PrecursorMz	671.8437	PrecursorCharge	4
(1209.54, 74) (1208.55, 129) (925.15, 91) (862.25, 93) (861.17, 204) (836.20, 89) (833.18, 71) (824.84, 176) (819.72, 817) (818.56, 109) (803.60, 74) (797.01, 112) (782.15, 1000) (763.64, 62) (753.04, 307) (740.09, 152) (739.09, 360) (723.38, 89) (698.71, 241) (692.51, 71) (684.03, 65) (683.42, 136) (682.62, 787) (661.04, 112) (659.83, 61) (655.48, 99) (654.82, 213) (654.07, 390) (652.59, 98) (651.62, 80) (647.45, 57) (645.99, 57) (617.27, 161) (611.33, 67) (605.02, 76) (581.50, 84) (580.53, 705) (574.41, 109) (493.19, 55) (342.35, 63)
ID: DLLSYMLQDELGFPVTTHALQHR (prob. 0.99)
Modified residues: none; Theoretical neutral mass: 2683.3428 Da; Precursor error: +1.1 ppm; Matched intensity: 75%; Bond coverage: 11 of 22; Observed mass: 2683.346 Da; Residues whose order the peaks leave open: D1-L2, D9-E10, P14-R23
Fragment ions:
(1209.54, 74)[b10+i] (1208.55, 129)[b10] (925.15, 91)[y16(2+)] (862.25, 93)[none] (861.17, 204)[y15(2+) or b15(2+)] (836.20, 89)[b7] (833.18, 71)[none] (824.84, 176)[none] (819.72, 817)[y21(3+)] (818.56, 109)[none] (803.60, 74)[none] (797.01, 112)[none] (782.15, 1000)[y20(3+)] (763.64, 62)[b13(2+)] (753.04, 307)[y19(3+)] (740.09, 152)[none] (739.09, 360)[y13(2+)] (723.38, 89)[b6] (698.71, 241)[y18(3+)] (692.51, 71)[none] (684.03, 65)[none] (683.42, 136)[none] (682.62, 787)[y12(2+)] (661.04, 112)[b11(2+)] (659.83, 61)[none] (655.48, 99)[none] (654.82, 213)[none] (654.07, 390)[y11(2+)] (652.59, 98)[none] (651.62, 80)[none] (647.45, 57)[none] (645.99, 57)[none] (617.27, 161)[y16(3+)] (611.33, 67)[none] (605.02, 76)[none] (581.50, 84)[none] (580.53, 705)[y10(2+)] (574.41, 109)[y15(3+)] (493.19, 55)[y13(3+)] (342.35, 63)[b3]

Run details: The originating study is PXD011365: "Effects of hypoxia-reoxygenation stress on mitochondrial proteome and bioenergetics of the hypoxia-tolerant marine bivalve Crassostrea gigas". Material from Magallana gigas was analysed. The sample: material: gill mitochondria; extract: phosphoprotein-enriched mitochondrial proteins. Digested with trypsin. MS2 resolution: low (0.5 m/z tolerance).